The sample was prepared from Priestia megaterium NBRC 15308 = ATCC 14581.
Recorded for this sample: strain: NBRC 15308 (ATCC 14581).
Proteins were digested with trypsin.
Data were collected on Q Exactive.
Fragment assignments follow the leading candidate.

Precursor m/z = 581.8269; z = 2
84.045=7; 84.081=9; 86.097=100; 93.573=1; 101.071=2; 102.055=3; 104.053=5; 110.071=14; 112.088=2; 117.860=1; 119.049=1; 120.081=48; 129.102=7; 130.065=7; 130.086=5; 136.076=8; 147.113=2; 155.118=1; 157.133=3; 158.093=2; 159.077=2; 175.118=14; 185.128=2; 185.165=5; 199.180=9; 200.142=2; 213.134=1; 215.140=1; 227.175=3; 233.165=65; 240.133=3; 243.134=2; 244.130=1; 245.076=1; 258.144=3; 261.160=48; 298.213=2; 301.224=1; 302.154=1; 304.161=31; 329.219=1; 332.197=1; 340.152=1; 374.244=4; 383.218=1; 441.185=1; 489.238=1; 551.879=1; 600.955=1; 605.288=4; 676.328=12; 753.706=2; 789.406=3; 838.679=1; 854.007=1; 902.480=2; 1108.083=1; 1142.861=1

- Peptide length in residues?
  10 residues in total.

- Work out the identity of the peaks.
  y1 at 175.118 | y2 at 304.161 | y5 at 605.288 | y6 at 676.328 | y7 at 789.406 | b2 at 261.160 | b3 at 374.244 | y1-NH3 at 158.093 | a2 at 233.165 | internal LA-CO at 157.133 | internal AS at 159.077 | internal LA at 185.128 | internal LL-CO at 199.180 | internal LL at 227.175 | internal ASV-H2O at 240.133 | internal DE at 245.076 | internal ASV at 258.144 | internal LLA at 298.213 | imm(E-H2O) at 84.045 | imm(L/I) at 86.097 | imm(E) at 102.055 | imm(R-NH3) at 112.088 | imm(F) at 120.081

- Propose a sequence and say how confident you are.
  IFLLASVDER, 99%

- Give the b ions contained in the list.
  b2 and b3.

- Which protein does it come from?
  Cytidylate kinase (cmk, A0A0B6A9Q6), residues 144 to 153.

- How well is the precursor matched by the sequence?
  Theory gives m/z 581.8270; the error is then -0.1 ppm.

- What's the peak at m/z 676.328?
  At m/z 676.328 the ion is y6, which denotes the last 6 residues (ASVDER), charge 1+.